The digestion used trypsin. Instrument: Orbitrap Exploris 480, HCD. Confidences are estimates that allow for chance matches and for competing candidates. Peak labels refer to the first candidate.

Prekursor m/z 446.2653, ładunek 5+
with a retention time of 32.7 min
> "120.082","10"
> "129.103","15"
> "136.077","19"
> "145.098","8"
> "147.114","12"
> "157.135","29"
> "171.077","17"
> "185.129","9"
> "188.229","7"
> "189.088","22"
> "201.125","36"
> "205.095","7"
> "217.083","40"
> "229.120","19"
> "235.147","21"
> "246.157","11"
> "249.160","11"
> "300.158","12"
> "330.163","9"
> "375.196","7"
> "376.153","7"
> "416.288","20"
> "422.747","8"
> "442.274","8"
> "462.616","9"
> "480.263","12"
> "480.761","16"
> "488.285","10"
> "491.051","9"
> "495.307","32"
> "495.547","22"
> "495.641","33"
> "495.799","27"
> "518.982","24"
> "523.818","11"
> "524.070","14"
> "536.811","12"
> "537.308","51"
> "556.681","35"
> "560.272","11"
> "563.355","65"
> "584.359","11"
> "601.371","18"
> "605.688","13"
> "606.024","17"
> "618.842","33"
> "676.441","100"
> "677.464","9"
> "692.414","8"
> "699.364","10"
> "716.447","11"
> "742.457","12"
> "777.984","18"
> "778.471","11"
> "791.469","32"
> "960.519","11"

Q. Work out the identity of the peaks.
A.
556.681	y14+++
495.641	y12+++ 13C
495.307	y12+++
157.135	a2
518.982	y13+++
777.984	y13++
601.371	y5
606.024	y15+++ 13C
605.688	y15+++
742.457	y12++
300.158	b3
560.272	b5
246.157	y2
488.285	y4
185.129	b2
375.196	y3
376.153	int. DLM[Oxidation]

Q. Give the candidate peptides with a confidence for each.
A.
1. ALDLM[Oxidation]LAVLREKEKLLEAR (prob. 99%)

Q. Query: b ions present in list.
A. b2, b3 and b5.

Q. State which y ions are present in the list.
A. y2, y3, y4, y5, y12, y13, y14 and y15.

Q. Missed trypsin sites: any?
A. 3 left uncut: after R10, K12 and K14.